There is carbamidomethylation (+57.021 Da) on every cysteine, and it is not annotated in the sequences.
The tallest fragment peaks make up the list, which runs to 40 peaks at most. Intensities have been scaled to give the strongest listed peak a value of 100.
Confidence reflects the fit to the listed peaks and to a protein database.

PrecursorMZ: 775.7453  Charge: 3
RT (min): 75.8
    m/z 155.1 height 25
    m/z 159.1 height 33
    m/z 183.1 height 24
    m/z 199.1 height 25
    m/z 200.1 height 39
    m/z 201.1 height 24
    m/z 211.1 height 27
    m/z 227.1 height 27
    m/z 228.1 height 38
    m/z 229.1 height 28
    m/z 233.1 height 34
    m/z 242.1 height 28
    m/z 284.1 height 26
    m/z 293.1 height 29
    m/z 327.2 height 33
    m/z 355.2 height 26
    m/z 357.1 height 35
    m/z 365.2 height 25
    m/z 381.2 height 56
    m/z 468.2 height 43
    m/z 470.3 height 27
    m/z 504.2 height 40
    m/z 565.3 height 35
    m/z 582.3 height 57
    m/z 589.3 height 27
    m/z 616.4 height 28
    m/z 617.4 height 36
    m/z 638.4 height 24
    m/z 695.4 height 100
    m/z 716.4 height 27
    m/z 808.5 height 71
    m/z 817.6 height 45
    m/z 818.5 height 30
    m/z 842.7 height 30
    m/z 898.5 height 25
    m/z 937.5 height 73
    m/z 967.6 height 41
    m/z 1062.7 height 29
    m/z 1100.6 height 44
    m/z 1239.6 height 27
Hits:
#1 LGLALNFSVFYYEILNSPEK(+8)	0.99
Mods: a heavy SILAC label on K20
Calculated monoisotopic mass: 2324.2184 Da
Intensity explained: 44%
Order not shown by the fragments: L1-A4, L5-F7, S8-F10
Peak annotations:
y6: 695.4
y8: 937.5
y7: 808.5
y5: 582.3
y3: 381.2
y9: 1100.6
y4: 468.2
b6-NH3 or y5-NH3: 565.3
b10: 1062.7
b4: 355.2
y2: 284.1
b7++: 365.2
y1: 155.1
b9-NH3: 898.5

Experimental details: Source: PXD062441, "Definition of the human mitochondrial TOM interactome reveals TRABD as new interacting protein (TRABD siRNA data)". Material from Homo sapiens was analysed. Sample conditions: strain: HEK293 Flp-In T-REx; material: whole cell lysate; medium: SILAC DMEM high glucose with 10% dialyzed FBS; time: 72 h after siRNA transfection; silac mix: TRABD siRNA versus non-targeting siRNA. Proteins were proteolysed with trypsin. Instrument used: Orbitrap Ascend. Fragmentation used: HCD. Expect fragment mass errors of up to 0.5 m/z.